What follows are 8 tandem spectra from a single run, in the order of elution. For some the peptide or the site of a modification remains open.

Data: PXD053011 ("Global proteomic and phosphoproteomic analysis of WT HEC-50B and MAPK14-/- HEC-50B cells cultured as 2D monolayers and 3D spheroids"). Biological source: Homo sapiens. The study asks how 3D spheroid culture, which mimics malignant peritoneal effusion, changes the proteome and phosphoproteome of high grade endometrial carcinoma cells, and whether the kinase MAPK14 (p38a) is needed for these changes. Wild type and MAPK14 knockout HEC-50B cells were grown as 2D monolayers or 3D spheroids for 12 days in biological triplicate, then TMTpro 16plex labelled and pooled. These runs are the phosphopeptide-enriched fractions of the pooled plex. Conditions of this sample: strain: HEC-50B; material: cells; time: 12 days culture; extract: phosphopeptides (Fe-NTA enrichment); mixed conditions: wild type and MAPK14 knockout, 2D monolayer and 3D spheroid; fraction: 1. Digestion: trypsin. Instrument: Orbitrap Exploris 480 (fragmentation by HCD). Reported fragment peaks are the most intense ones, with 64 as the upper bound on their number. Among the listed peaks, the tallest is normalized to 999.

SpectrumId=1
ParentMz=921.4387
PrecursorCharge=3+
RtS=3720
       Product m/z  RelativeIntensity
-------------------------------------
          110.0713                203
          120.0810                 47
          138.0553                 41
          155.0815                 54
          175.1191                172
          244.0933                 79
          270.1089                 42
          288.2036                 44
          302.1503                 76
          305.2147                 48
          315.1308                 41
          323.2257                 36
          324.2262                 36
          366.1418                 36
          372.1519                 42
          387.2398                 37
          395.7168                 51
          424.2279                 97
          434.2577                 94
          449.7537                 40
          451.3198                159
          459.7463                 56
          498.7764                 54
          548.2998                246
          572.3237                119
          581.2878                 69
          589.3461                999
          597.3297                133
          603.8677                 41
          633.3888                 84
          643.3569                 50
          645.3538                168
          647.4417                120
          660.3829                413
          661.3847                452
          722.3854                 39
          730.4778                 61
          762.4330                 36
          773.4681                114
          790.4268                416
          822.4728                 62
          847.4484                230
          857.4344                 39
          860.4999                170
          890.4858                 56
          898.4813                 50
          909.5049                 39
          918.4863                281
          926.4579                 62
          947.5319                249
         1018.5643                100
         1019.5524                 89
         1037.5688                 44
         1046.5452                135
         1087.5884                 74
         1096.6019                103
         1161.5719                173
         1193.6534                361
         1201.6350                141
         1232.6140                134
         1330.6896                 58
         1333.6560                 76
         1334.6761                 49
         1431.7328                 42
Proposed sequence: [+304.2071]-ENIEGAQDATENS[+79.9663]ASSLAPGFIR via the M+1 peak
Probability correct: 99%
Close rivals: none found
What each peak is:
120.0810 F immonium
155.0815 internal PG
175.1191 y1
244.0933 internal QD
288.2036 y2
302.1503 internal PGF
305.2147 whole tag
315.1308 internal AQD
372.1519 internal GAQD
387.2398 y7++
434.2577 b1
548.2998 b2
572.3237 y5-NH3
589.3461 y5
633.3888 a3
643.3569 y6-NH3
660.3829 y6
661.3847 b3
762.4330 a4
773.4681 y7
790.4268 b4
847.4484 b5
860.4999 y8
890.4858 a6
918.4863 b6
947.5319 y9
1018.5643 y10
1046.5452 b7
1087.5884 y11-H3PO4
1161.5719 b8
1201.6350 y12-H3PO4
1232.6140 b9
1333.6560 b10
1431.7328 y14-H3PO4

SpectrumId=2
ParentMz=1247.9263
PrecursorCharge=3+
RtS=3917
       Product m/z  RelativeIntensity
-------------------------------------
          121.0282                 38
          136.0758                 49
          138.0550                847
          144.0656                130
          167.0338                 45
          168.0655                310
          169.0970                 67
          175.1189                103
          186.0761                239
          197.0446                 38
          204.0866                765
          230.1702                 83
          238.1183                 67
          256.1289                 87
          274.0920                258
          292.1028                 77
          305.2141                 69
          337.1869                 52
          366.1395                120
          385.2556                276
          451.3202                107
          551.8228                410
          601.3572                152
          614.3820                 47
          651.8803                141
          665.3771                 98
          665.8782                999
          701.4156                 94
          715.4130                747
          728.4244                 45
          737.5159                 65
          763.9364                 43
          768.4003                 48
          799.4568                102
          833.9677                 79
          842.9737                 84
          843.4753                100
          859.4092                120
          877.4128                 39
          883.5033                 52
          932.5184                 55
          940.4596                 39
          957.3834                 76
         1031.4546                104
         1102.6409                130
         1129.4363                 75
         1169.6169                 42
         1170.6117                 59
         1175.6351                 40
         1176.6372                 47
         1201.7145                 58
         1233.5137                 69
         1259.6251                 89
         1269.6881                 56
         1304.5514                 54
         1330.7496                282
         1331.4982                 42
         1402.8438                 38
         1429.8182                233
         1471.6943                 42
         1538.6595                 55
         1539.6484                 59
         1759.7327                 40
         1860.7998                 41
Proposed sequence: [+304.2071]-K[+304.2071]YSDVEVPASVTGYSFASDGDSGTC[+57.0215]S[+79.9663]PLR via the M+1 peak
Probability correct: 80%
Close rivals: [+304.2071]-K[+304.2071]YSDVEVPASVTGYSFASDGDS[+79.9663]GTC[+57.0215]SPLR via the M+1 peak (15%); [+304.2071]-K[+304.2071]YSDVEVPASVTGYSFASDGDSGT[+79.9663]C[+57.0215]SPLR via the M+1 peak (5%)
What each peak is (first sequence):
136.0758 Y immonium
169.0970 internal PA
175.1189 y1
238.1183 internal PAS-H2O
256.1289 internal PAS
305.2141 whole tag
385.2556 y3
551.8228 b4++
601.3572 b5++
665.8782 b6++
715.4130 b7++
737.5159 b1
763.9364 b8++
799.4568 b9++
833.9677 b10-H2O++
842.9737 b10++
843.4753 b10++ isotope
859.4092 y8-H3PO4
883.5033 b11-H2O++
957.3834 y8
1031.4546 y10-H3PO4
1102.6409 b4
1129.4363 y10
1201.7145 b5
1233.5137 y12-H3PO4
1304.5514 y13-H3PO4
1330.7496 b6
1331.4982 y12
1429.8182 b7
1538.6595 y15-H3PO4

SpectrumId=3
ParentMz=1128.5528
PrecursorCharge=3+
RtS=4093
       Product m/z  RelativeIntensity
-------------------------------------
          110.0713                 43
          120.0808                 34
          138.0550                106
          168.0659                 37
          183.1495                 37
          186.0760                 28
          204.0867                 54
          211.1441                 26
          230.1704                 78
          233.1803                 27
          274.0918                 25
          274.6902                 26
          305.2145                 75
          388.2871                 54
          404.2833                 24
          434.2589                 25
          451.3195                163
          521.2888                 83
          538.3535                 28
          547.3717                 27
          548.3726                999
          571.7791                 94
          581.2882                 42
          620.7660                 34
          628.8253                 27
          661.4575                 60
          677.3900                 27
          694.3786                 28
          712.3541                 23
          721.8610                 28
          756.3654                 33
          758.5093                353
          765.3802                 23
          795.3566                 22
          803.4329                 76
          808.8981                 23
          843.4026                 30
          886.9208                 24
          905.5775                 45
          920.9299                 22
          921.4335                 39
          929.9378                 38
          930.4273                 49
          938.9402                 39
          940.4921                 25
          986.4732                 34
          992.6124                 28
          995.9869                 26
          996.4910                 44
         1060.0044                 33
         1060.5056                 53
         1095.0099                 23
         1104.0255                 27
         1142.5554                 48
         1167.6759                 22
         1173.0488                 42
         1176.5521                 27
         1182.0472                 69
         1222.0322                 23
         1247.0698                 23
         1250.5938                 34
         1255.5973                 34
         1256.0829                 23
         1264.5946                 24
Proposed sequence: [+304.2071]-TDRGS[+79.9663]HSDLWSSSSSLESSSFPLPK[+304.2071] via the M+1 peak
Probability correct: 80%
Close rivals: [+304.2071]-TDRGSHS[+79.9663]DLWSSSSSLESSSFPLPK[+304.2071] via the M+1 peak (20%)
What each peak is (first sequence):
110.0713 H immonium
120.0808 F immonium
183.1495 internal PL-CO
211.1441 internal PL
274.6902 y2++
305.2145 whole tag
451.3195 y1
521.2888 b2
548.3726 y2
571.7791 b8-H3PO4++
620.7660 b8++
661.4575 y3
677.3900 b3
758.5093 y4
803.4329 b5-H3PO4
905.5775 y5
938.9402 b15-H3PO4++
940.4921 b6-H3PO4
992.6124 y6
1060.0044 b17-H3PO4++
1060.5056 b17-H3PO4++ isotope
1142.5554 b8-H3PO4

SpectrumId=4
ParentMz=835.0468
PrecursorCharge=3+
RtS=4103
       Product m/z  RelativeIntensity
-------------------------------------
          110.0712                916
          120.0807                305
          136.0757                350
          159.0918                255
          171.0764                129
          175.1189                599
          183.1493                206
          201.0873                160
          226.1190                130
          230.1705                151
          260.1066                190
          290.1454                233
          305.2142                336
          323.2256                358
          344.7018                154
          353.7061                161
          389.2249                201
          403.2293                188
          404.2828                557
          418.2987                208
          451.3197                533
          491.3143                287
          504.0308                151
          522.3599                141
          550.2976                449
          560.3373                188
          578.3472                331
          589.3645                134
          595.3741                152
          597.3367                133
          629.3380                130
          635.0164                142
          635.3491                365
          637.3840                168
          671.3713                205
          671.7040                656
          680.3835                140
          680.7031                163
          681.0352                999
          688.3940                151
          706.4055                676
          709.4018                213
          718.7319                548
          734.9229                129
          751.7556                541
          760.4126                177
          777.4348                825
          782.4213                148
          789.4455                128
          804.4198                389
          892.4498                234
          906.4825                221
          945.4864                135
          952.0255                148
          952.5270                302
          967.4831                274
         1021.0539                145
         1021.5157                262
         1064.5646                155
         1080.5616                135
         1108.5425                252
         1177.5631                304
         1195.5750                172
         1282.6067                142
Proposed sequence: [+304.2071]-VSSQAEDTSSS[+79.9663]FDNLFIDR via the M+1 peak
Probability correct: 85%
Close rivals: [+304.2071]-VSSQAEDTSS[+79.9663]SFDNLFIDR via the M+1 peak (10%)
What each peak is (first sequence):
120.0807 F immonium
175.1189 y1
290.1454 y2
305.2142 whole tag
403.2293 y3
404.2828 b1
491.3143 b2
550.2976 y4
560.3373 b3-H2O
578.3472 b3
688.3940 b4-H2O
706.4055 b4
760.4126 b5-NH3
777.4348 b5
892.4498 y7
906.4825 b6
1021.5157 b7
1108.5425 y9-H3PO4
1195.5750 y10-H3PO4
1282.6067 y11-H3PO4

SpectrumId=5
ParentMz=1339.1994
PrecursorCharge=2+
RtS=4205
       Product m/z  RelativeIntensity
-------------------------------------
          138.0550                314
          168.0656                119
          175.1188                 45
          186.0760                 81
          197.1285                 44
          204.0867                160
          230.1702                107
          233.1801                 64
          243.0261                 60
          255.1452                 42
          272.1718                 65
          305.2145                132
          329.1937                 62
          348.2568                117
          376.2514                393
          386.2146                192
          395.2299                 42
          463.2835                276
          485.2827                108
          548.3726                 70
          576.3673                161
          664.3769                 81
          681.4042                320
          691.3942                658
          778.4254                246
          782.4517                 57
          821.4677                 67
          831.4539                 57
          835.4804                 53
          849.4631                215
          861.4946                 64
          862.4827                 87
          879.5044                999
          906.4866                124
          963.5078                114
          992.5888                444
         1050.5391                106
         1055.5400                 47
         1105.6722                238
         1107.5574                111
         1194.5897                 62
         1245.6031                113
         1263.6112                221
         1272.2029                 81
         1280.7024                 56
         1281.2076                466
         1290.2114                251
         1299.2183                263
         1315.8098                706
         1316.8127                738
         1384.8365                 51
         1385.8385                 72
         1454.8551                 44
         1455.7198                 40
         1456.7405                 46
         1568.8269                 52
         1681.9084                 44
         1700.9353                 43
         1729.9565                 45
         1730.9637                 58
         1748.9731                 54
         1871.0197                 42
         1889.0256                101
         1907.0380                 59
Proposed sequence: [+304.2071]-ASLDSAGGSGSS[+79.9663]PILLPTPVVGGPR via the M+1 peak
Probability correct: 99%
Close rivals: none found
What each peak is:
175.1188 y1
197.1285 internal PV
255.1452 y2-NH3
272.1718 y2
305.2145 whole tag
329.1937 y3
348.2568 a1
376.2514 b1
386.2146 y4
395.2299 internal PTPV
463.2835 b2
485.2827 y5
548.3726 a3
576.3673 b3
664.3769 y7-NH3
681.4042 y7
691.3942 b4
778.4254 b5
782.4517 y8
821.4677 a6
831.4539 b6-H2O
849.4631 b6
861.4946 y9-H2O
862.4827 y9-NH3
879.5044 y9
906.4866 b7
963.5078 b8
992.5888 y10
1050.5391 b9
1105.6722 y11
1107.5574 b10
1194.5897 b11
1263.6112 b12-H3PO4
1315.8098 y13
1316.8127 y13 isotope
1384.8365 y14-H3PO4
1385.8385 y14-H3PO4 isotope
1729.9565 y19-H3PO4
1730.9637 y19-H3PO4 isotope

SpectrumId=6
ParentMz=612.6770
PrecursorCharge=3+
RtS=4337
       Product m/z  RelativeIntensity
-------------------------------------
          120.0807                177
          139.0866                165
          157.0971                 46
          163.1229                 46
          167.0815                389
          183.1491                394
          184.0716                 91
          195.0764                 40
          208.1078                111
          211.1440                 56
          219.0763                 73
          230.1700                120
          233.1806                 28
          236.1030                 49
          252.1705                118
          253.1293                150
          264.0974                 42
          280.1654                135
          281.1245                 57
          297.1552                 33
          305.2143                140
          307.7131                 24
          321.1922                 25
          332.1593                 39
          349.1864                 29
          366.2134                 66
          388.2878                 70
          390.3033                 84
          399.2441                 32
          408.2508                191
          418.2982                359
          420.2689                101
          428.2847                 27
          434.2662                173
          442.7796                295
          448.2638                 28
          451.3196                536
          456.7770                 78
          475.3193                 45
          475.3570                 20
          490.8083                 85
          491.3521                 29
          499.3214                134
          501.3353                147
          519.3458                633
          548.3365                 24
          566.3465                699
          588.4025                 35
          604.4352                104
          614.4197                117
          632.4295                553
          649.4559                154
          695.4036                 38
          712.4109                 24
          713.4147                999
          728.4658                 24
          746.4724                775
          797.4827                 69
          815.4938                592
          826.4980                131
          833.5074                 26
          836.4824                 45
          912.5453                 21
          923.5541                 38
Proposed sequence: [+304.2071]-LTLNS[+79.9663]PIFDK[+304.2071]
Probability correct: 99%
Close rivals: none found
What each peak is:
120.0807 F immonium
183.1491 internal PI-CO
211.1440 internal PI
305.2143 whole tag
390.3033 a1
418.2982 b1
451.3196 y1
491.3521 a2
501.3353 b2-H2O
519.3458 b2
548.3365 y2-H2O
566.3465 y2
604.4352 a3
614.4197 b3-H2O
632.4295 b3
695.4036 y3-H2O
713.4147 y3
728.4658 b4-H2O
746.4724 b4
815.4938 b5-H3PO4
826.4980 y4
912.5453 b6-H3PO4
923.5541 y5

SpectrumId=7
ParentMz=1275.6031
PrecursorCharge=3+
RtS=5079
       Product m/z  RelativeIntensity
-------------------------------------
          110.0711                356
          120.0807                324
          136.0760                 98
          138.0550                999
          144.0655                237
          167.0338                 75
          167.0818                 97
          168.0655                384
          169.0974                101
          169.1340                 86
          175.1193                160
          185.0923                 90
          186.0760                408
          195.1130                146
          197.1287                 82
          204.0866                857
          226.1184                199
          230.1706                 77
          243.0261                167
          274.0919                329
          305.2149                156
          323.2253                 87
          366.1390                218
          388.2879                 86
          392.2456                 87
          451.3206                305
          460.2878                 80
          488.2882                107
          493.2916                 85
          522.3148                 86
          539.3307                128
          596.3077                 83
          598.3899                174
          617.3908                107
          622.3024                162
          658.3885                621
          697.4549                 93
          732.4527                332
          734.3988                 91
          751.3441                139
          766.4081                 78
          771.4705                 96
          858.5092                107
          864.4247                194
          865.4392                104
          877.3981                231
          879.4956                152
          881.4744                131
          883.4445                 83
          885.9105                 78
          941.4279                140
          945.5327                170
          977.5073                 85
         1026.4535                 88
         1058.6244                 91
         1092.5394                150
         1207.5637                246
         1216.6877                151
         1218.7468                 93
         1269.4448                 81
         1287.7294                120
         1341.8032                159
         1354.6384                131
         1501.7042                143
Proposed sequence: [+304.2071]-SDDELLDDFFHDQS[+79.9663]TATSQAGTLSSIPTALTR via the M+1 peak
Probability correct: 30%
Close rivals: [+304.2071]-SDDELLDDFFHDQSTATS[+79.9663]QAGTLSSIPTALTR via the M+1 peak (30%); [+304.2071]-SDDELLDDFFHDQST[+79.9663]ATSQAGTLSSIPTALTR via the M+1 peak (25%); [+304.2071]-SDDELLDDFFHDQSTAT[+79.9663]SQAGTLSSIPTALTR via the M+1 peak (15%)
What each peak is (first sequence):
110.0711 H immonium
120.0807 F immonium
175.1193 y1
305.2149 whole tag
392.2456 b1
460.2878 y4
622.3024 b3
658.3885 y6
751.3441 b4
771.4705 y7
858.5092 y8
864.4247 b5
877.3981 b12++
941.4279 b13++
945.5327 y9
977.5073 b6
1026.4535 b15-H3PO4++
1058.6244 y10
1092.5394 b7
1207.5637 b8
1216.6877 y12
1287.7294 y13
1354.6384 b9
1501.7042 b10

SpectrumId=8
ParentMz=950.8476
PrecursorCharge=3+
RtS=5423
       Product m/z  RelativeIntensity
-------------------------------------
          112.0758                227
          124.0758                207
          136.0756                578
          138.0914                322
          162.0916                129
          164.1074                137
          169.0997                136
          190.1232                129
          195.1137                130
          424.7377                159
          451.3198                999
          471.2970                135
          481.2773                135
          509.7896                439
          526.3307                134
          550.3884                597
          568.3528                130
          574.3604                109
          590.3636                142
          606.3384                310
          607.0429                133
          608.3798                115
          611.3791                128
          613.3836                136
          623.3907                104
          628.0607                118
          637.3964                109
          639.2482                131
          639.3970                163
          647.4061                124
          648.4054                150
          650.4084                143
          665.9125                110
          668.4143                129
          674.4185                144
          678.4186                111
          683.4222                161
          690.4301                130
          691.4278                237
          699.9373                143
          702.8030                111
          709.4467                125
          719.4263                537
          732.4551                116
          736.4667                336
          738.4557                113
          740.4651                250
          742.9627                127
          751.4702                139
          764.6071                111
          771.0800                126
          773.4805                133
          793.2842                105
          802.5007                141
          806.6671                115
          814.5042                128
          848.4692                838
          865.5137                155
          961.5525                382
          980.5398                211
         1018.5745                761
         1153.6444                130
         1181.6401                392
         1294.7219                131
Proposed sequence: [+304.2071]-ETAIELGYLTAEQFDEWVK[+304.2071]
Probability correct: 90%
Close rivals: none found
What each peak is:
136.0756 Y immonium
451.3198 y1
550.3884 y2
606.3384 b3
691.4278 a4
719.4263 b4
736.4667 y3
848.4692 b5
865.5137 y4
961.5525 b6
980.5398 y5
1018.5745 b7
1153.6444 a8
1181.6401 b8
1294.7219 b9